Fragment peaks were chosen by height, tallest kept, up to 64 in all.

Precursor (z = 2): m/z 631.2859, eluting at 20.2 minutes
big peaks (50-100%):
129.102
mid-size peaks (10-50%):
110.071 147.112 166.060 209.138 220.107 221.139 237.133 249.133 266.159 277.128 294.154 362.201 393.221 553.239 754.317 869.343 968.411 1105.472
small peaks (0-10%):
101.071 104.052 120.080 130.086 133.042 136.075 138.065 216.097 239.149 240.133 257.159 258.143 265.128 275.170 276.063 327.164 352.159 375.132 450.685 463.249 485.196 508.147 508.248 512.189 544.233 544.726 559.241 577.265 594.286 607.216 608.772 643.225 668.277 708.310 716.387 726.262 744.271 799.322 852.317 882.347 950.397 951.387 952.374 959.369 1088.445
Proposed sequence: (cam)-VHVDC(cam)MTSQK
Match probability: 0.80
Other possibilities: anything else (confidence 0.20)
What each peak is: a1 (129.102), b2 (294.154), y8 (968.411), y9^2 (553.239), imm H (110.071), y7 (869.343), a2 (266.159), y3 (362.201), y1 (147.112), y9 (1105.472), HV internal (237.133), y6 (754.317), b3 (393.221), HV-CO internal (209.138), y4 (463.249), y1-NH3 (130.086), y2-NH3 (258.143), b5 (668.277), imm Q (101.071), y2 (275.170), y2-H2O (257.159), imm M (104.052), b4 (508.248), y8-NH3 (951.387), VDC(cam) internal (375.132), b6 (799.322), y5 (594.286), HVD internal (352.159), SQ internal (216.097), b7-H2O (882.347), DC(cam)MT internal (508.147), y9-NH3^2 (544.726), y7-NH3 (852.317), y9-H2O^2 (544.233), DC(cam) internal (276.063), y9-NH3 (1088.445), HVDC(cam) internal (512.189), b8-H2O^2 (485.196), y8-H2O (950.397), y5-NH3 (577.265), b7^2 (450.685), imm C(cam) (133.042)

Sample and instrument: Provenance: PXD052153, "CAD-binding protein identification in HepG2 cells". The sample was obtained from Homo sapiens. The study asks how CAD (trifunctional carbamoyl-phosphate synthase, aspartate transcarbamoylase, dihydroorotase) promotes cancer cell proliferation. FLAG-tagged CAD was affinity-purified from stably expressing HepG2 cells, and co-purifying proteins were identified by tandem mass spectrometry. Sample details: strain: HepG2; material: cell lysate; genotype: stable expression of FLAG-tagged CAD; treatment: pull-down with bait FLAG-CAD; extract: anti-FLAG M2 affinity purification, on-bead tryptic digest. The protease used was trypsin. The peptide ions were fragmented by HCD; the mass spectrometer was Q Exactive.